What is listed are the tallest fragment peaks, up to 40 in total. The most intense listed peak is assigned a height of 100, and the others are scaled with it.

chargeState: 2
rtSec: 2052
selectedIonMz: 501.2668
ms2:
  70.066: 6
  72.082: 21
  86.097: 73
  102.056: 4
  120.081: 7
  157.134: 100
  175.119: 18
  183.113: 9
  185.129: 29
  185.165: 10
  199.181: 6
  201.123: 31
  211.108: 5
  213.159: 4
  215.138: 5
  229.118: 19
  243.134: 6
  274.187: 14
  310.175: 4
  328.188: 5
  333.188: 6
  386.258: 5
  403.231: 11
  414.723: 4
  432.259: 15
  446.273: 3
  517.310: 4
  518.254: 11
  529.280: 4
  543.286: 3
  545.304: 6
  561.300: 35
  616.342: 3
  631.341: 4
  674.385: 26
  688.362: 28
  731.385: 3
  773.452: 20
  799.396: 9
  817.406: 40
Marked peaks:
175.12	y1 +R
274.19	y2 +V
403.23	y3 +E
518.25	y4 +D
631.34	y5 +L
688.36	y6 +G
817.41	y7 +E
185.13	b2 +AI
799.40	y7-H2O
157.13	a2
201.12	LD-CO internal
215.14	IE-CO internal
229.12	LD internal
243.13	IE internal
72.08	imm V
86.10	imm L/I
102.06	imm E
ID: AIEGLDEVR
Confidence in the match: secure
Not ruled out: none close
Molecular formula: C42H72N12O16; Matched intensity: 69%; Backbone bonds with an ion: 7 of 8; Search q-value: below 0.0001; Protein: Carboxylase (FRAAL0299, Q0RTX1); Position in protein: 396-404; Measured neutral mass: 1000.519 Da

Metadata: Sample organism: Frankia alni ACN14a. The sample: strain: ACN14a. The protein sample was treated with trypsin for digestion. Data were collected on Q Exactive.